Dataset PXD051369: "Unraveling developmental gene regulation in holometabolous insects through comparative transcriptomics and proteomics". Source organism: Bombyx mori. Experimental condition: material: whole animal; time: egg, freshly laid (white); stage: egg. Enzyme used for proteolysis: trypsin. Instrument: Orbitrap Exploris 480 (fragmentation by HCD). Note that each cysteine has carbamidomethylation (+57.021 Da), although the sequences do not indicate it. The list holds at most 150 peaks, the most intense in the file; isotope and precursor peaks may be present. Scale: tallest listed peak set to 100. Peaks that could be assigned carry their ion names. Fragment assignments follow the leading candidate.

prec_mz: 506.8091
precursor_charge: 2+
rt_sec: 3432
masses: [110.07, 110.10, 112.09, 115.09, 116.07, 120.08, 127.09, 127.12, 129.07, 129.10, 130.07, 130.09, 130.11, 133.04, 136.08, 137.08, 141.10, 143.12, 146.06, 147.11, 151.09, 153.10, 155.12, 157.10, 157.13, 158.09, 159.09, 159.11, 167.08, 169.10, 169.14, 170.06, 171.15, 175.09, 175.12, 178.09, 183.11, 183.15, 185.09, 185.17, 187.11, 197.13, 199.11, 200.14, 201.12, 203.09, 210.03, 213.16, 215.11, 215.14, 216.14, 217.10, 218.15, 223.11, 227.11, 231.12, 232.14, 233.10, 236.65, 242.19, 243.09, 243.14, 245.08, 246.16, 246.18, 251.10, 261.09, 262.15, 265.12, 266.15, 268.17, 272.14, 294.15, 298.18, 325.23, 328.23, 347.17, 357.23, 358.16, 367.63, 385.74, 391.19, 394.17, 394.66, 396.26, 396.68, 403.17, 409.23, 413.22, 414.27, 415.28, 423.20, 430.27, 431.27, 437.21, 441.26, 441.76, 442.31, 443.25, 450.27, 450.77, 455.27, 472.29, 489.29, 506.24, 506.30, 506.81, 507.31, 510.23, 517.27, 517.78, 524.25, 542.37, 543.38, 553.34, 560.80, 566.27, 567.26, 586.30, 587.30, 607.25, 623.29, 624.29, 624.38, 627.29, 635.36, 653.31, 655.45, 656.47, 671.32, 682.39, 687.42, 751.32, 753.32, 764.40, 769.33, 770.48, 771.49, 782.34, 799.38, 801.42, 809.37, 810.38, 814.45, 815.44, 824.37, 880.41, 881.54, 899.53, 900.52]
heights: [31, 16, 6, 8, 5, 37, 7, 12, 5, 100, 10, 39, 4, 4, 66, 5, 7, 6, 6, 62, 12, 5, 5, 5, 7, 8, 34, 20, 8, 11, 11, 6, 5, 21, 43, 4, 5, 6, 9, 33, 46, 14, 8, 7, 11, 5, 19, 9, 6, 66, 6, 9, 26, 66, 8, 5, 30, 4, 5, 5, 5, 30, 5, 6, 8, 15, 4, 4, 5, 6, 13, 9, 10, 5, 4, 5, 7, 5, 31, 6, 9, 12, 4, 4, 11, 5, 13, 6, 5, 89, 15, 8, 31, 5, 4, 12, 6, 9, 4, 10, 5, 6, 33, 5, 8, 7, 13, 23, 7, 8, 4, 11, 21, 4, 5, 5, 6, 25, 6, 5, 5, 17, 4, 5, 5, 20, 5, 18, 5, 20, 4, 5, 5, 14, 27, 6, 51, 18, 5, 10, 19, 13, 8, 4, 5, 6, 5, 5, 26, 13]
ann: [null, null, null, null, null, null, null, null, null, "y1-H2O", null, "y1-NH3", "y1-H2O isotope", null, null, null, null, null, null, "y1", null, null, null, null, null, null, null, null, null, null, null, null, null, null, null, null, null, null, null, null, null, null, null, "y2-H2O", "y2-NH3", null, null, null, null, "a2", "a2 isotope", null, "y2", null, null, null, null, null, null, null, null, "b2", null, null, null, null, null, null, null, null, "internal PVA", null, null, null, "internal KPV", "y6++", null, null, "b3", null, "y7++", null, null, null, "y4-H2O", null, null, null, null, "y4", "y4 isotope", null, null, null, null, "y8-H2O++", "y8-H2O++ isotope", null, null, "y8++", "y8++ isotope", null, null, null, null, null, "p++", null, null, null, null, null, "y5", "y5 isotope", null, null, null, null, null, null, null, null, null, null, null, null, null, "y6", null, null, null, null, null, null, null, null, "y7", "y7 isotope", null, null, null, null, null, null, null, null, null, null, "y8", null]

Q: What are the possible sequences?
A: LEDLKPVAK (99%)